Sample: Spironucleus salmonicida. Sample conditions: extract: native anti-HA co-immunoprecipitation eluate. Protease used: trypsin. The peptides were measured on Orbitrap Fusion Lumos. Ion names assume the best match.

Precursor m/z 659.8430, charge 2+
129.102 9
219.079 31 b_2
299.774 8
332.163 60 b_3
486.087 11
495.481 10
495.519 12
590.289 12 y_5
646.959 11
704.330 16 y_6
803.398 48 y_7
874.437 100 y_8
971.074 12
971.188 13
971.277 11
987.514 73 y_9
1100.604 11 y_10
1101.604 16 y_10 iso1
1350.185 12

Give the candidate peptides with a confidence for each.
M[Oxidation]ALLAVNSAEQR
Estimated probability: 99%

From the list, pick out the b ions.
b2 and b3.

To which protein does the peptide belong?
Uncharacterized protein (SS50377_12952, V6LRW0), residues 71 to 82.

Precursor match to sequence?
Error +0.3 ppm vs. calculated m/z 659.8428.

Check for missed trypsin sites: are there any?
There are none.